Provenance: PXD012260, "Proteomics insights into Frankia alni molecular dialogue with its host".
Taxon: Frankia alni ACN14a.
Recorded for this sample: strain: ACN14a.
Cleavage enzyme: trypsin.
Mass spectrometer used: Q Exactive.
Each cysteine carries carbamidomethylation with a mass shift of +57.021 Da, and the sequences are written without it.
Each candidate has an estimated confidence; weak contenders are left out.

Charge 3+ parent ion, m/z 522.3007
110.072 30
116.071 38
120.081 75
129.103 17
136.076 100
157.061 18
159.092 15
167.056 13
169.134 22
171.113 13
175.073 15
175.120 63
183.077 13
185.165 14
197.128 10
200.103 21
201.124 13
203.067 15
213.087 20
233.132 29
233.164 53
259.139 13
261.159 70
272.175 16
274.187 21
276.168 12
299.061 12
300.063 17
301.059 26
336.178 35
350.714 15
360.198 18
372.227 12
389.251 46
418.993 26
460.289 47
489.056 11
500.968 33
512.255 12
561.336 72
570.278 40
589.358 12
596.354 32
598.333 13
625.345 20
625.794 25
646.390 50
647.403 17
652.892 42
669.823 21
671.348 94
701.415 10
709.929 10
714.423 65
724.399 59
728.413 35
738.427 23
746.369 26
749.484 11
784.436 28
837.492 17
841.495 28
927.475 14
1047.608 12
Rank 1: M[+15.9949]LTRPLIYTALTR
ID confidence: very high
Next best: none
Modifications: oxidation on M1 | Calculated monoisotopic mass: 1563.8807 Da | Mass error: -0.3 ppm | Intensity explained: 35% | Cleavages seen: 9 of 12 | Organism: Frankia alni | Observed mass: 1563.880 Da | Order not shown by the fragments: M1-L2, T3-R4, P5-L6
Fragment matches:
136.076  Imm-Y
561.336  y5
175.120  y1
724.399  y6
460.289  y4
389.251  y3
652.892  y11++
728.413  b6
500.968  p-CH4SO+++
233.132  a2
841.495  b7
837.492  y7
259.139  y2-NH3
1047.608  y9
276.168  y2
372.227  y3-NH3
197.128  b2-CH4SO